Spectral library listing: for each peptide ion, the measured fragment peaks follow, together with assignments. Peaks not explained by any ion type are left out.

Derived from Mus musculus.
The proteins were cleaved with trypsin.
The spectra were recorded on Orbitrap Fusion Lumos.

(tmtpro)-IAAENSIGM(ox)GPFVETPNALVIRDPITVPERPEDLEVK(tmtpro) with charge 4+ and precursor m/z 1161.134
283.140 = 8% = internal PNA
305.214 = 34% = cleaved tag
390.304 = 46% = a1+
418.298 = 100% = b1+
451.320 = 27% = y1+
489.336 = 58% = b2+
550.389 = 17% = y2+
560.373 = 40% = b3+
661.421 = 8% = y3-H2O+
689.415 = 41% = b4+
792.515 = 49% = y4+
803.459 = 28% = b5+
862.493 = 11% = a6+
872.480 = 19% = b6-H2O+
890.491 = 53% = b6+
907.542 = 9% = y5+
975.580 = 14% = a7+
985.563 = 15% = b7-H2O+
1003.574 = 28% = b7+
1060.597 = 21% = b8+
1133.635 = 17% = y7+
1143.634 = 10% = b9-CH4SO+
1200.656 = 8% = b10-CH4SO+
1207.633 = 8% = b9+
1289.740 = 17% = y8+
1515.835 = 13% = y10+
1926.087 = 10% = y14+
1927.092 = 23% = y14+ iso1
2888.625 = 53% = y23-NH3+
3377.849 = 13% = y27+
Conf.: 0.99

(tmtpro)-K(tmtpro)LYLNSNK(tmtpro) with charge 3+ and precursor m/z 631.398
136.076 = 14% = Imm-Y
305.214 = 100% = cleaved tag
425.804 = 48% = b2++
451.319 = 90% = y1+
555.358 = 29% = b4-NH3++
563.878 = 40% = b4++
565.363 = 36% = y2+
652.395 = 38% = y3+
737.517 = 52% = b1+
766.439 = 54% = y4+
879.521 = 58% = y5+
1013.664 = 82% = b3+
1042.583 = 35% = y6+
1155.670 = 36% = y7+
1240.791 = 28% = b5+
Conf.: 0.99

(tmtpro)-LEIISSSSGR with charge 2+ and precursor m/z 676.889
112.087 = 14% = Imm-R-NH3
158.092 = 22% = y1-NH3+
175.119 = 69% = y1+
305.214 = 100% = cleaved tag
390.303 = 31% = a1+
418.298 = 92% = b1+
580.269 = 21% = y6+
660.424 = 56% = b3+
693.350 = 23% = y7+
773.507 = 31% = b4+
806.433 = 39% = y8+
935.474 = 45% = y9+
Conf.: 0.99

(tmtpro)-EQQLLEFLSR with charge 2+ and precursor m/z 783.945
120.080 = 32% = Imm-F
158.092 = 16% = y1-NH3+
175.119 = 63% = y1+
245.124 = 27% = y2-NH3+
262.151 = 13% = y2+
305.214 = 47% = cleaved tag
358.207 = 15% = y3-NH3+
375.234 = 15% = y3+
406.262 = 21% = a1+
434.256 = 55% = b1+
522.302 = 75% = y4+
562.313 = 30% = b2+
651.342 = 22% = y5+
690.374 = 63% = b3+
764.428 = 30% = y6+
803.456 = 100% = b4+
877.516 = 28% = y7+
916.544 = 35% = b5+
988.547 = 14% = y8-NH3+
1005.572 = 25% = y8+
1045.583 = 78% = b6+
1133.629 = 72% = y9+
Conf.: 0.99

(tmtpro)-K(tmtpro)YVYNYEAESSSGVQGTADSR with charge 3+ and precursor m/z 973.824
136.075 = 5% = Imm-Y
158.092 = 7% = y1-NH3+
175.119 = 17% = y1+
245.124 = 7% = y2-NH3+
262.151 = 100% = y2+
305.214 = 9% = cleaved tag
369.262 = 12% = b1++
377.179 = 6% = y3+
450.793 = 12% = b2++
606.284 = 9% = y6+
717.320 = 4% = y7-NH3+
734.346 = 8% = y7+
737.517 = 8% = b1+
890.433 = 11% = y9+
900.581 = 5% = b2+
919.982 = 4% = b10-NH3++
971.653 = 13% = a3+
977.465 = 14% = y10+
999.650 = 24% = b3+
1064.495 = 11% = y11+
1151.528 = 24% = y12+
1162.715 = 13% = b4+
1248.756 = 5% = a5+
1276.755 = 20% = b5+
1280.576 = 8% = y13+
1351.606 = 25% = y14+
1411.821 = 7% = a6+
1439.813 = 7% = b6+
1480.654 = 14% = y15+
1568.865 = 16% = b7+
1643.708 = 4% = y16+
1768.941 = 9% = b9+
1903.811 = 6% = y18-NH3+
Conf.: 0.99